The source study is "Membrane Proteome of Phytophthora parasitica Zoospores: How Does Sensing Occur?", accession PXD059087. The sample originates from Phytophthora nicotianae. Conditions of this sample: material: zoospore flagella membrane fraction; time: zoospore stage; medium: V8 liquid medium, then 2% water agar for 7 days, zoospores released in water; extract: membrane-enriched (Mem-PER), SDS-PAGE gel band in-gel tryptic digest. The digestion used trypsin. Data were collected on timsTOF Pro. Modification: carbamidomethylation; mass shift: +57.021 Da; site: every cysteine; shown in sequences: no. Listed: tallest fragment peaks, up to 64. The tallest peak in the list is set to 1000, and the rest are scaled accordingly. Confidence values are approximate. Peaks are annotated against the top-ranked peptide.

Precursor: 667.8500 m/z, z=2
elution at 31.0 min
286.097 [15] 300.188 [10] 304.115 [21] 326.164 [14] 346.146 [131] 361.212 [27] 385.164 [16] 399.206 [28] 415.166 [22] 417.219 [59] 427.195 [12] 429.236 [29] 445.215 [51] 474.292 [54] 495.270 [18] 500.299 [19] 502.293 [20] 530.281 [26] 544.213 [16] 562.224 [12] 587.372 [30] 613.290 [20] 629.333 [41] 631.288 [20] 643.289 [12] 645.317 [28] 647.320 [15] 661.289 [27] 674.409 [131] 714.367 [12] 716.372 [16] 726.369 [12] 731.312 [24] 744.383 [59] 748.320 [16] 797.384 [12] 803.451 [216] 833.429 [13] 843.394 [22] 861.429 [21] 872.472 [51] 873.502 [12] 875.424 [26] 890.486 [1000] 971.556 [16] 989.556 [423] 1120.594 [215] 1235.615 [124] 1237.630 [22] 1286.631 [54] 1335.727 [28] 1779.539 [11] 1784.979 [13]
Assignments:
304.115 → internal-SES
346.146 → b3
361.212 → y3
417.219 → a4
427.195 → b4-18
429.236 → internal-SLID
445.215 → b4
474.292 → y4
587.372 → y5
661.289 → b6
674.409 → y6
748.320 → b7
803.451 → y7
843.394 → b8-18
872.472 → y8-18
890.486 → y8
971.556 → y9-18
989.556 → y9
1120.594 → y10
1235.615 → y11
Best candidate: VDMVSESLIDVK (high)
Chemical formula: C57H99N13O21S
Precursor mass error: +4.1 ppm
Precursor neutral mass: 1333.685 Da